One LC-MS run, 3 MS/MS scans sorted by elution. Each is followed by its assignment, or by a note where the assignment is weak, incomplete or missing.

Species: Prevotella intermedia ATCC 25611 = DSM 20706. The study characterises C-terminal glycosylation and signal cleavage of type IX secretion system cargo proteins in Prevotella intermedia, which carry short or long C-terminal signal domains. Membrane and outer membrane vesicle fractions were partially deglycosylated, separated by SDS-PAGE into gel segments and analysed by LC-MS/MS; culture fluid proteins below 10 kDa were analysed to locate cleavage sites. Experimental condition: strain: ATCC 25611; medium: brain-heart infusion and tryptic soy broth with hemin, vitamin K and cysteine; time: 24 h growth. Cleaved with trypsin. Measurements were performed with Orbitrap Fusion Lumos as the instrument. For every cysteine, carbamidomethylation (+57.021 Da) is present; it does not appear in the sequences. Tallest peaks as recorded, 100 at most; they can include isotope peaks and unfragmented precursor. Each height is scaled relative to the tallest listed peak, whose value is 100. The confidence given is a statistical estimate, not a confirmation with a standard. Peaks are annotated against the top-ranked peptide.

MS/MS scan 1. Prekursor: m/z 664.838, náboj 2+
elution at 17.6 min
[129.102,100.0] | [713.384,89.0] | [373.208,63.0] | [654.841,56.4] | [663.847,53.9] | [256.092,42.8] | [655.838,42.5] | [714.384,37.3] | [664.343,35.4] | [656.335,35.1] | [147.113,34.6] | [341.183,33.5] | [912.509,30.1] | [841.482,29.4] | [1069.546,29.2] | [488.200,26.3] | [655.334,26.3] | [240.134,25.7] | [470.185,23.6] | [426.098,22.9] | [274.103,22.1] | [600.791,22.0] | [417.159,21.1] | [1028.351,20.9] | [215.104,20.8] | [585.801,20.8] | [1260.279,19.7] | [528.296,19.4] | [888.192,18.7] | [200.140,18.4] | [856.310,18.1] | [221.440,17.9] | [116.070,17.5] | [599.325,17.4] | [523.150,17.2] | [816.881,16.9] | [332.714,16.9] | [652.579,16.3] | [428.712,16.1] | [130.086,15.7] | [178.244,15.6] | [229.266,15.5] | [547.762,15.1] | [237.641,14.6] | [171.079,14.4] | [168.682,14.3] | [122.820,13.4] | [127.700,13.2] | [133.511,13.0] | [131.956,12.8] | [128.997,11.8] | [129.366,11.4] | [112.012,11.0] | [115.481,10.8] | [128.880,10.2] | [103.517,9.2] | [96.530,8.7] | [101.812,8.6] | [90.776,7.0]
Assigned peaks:
y1 +K 147.113
y3 +PE 373.208
y6 +PDK 713.384
y7 +K 841.482
y8 +A 912.509
y9 2+ +E[+14.0157] 528.296
y10 2+ +D 585.801
b3 +GTD 274.103
b4 +E[+14.0157] 417.159
b5 +A 488.200
y1-H2O 129.102
y1-NH3 130.086
b3-H2O 256.092
b5-H2O 470.185
internal KPD 341.183
y6 iso1 714.384
Peptide: GTDE[+14.0157]AKPDKPEK (0.90)
Elemental formula: C56H93N15O22
Backbone bonds with an ion: 7 of 11

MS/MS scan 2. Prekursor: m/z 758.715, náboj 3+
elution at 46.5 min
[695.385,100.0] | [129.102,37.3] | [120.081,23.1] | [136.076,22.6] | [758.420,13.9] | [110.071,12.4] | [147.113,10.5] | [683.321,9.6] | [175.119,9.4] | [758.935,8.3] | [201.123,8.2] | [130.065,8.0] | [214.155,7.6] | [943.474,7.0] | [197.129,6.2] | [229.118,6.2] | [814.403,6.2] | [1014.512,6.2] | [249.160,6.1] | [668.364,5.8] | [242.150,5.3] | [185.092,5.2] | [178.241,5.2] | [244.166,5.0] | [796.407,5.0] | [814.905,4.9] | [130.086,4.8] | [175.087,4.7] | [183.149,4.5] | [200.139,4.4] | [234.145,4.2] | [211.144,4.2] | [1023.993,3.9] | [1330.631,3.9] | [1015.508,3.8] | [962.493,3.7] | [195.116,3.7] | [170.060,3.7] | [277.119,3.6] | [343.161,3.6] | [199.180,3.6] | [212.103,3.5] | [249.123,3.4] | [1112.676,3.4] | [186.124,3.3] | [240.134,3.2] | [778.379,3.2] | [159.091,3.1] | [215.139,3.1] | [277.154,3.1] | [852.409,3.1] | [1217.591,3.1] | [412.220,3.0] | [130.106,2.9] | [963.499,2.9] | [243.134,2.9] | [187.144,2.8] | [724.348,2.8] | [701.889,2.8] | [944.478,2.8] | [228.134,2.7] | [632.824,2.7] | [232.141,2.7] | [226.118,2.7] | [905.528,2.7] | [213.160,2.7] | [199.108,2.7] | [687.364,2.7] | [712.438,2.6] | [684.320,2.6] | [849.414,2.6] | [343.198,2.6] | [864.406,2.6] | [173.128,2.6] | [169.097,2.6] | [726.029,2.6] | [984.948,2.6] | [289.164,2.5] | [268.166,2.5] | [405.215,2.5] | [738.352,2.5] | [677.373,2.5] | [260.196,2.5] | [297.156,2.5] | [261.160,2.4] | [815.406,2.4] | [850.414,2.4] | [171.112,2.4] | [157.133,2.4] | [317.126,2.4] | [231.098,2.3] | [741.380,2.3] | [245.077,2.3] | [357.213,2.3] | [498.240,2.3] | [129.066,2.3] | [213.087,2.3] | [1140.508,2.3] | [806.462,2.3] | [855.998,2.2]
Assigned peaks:
y1 +K 147.113
y2 +S 234.145
y3 2+ +Y 199.108
y6 +FSF 778.379
y7 +A 849.414
y8 +L 962.493
y12 2+ 738.352
y14 2+ +ID 852.409
b3 +VKD 343.198
y1-H2O 129.102
y1-NH3 130.086
b2-NH3 211.144
b5-NH3 2+ 277.154
imm H 110.071
imm F 120.081
imm Y 136.076
y1-H2O iso1 130.106
y7 iso1 850.414
y8 iso1 963.499
Peptide: VKDINIDDNFHLAFSFYSK via the M+1 peak (0.95)
Elemental formula: C106H153N25O31
Backbone bonds with an ion: 9 of 18

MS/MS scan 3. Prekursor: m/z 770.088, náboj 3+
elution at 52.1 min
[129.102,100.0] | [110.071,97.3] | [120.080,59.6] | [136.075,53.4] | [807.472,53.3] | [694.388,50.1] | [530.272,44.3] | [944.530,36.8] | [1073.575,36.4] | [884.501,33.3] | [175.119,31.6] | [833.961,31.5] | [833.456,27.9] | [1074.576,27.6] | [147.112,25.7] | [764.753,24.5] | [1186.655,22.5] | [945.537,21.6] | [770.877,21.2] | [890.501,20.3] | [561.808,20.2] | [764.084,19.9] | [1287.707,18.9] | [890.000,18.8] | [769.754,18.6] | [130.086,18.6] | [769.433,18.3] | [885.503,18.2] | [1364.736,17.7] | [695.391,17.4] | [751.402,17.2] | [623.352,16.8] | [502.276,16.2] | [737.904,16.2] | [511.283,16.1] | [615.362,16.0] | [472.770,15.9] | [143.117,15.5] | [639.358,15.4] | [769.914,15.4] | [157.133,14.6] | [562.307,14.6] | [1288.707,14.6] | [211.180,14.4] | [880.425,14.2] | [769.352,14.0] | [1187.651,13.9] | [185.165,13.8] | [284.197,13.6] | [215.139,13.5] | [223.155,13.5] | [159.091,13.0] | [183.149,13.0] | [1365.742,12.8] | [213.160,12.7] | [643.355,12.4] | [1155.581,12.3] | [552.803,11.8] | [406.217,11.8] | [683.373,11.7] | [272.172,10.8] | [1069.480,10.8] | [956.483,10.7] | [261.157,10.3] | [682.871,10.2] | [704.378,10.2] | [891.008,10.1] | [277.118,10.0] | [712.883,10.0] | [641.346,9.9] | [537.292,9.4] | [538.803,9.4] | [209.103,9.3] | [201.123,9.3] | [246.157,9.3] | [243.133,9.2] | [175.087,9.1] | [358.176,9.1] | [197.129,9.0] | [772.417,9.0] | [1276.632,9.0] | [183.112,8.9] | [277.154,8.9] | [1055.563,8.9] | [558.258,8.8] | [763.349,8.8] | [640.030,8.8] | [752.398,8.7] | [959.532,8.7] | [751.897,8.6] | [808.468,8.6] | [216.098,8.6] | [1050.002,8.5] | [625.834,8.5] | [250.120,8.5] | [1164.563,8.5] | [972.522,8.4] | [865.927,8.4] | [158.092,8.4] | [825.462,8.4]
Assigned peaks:
y1 +R 175.119
y5 623.352
y6 +A 694.388
y7 +L 807.472
y8 +H 944.530
y8 2+ 472.770
y9 +E 1073.575
y9 2+ 537.292
y10 +I 1186.655
y11 +T 1287.707
y12 2+ +H 712.883
y15 2+ +GAL 833.456
y16 2+ +I 890.000
b5 530.272
b6 +I 643.355
b9 +GAL 884.501
b10 2+ +H 511.283
b11 2+ +T 561.808
b13 +IE 1364.736
b13 2+ 682.871
b14 2+ +H 751.402
y1-NH3 158.092
y9-H2O 1055.563
y12-NH3 2+ 704.378
b10-H2O 2+ 502.276
b11-H2O 2+ 552.803
a6 615.362
precursor-H2O 3+ 764.084
internal TI-H2O 197.129
internal TI 215.139
internal IE 243.133
internal YL 277.154
imm H 110.071
imm Y 136.075
b11 2+ iso1 562.307
b13 2+ iso1 683.373
y6 iso1 695.391
b14 2+ iso1 751.897
b14 2+ iso2 752.398
y15 2+ iso1 833.961
b9 iso1 885.503
y16 2+ iso1 890.501
y16 2+ iso2 891.008
y8 iso1 945.537
y9 iso1 1074.576
y10 iso1 1187.651
y11 iso1 1288.707
b13 iso1 1365.742
Peptide: [-18.0106]-EPALHIGALHTIEHLAATYLR (0.60)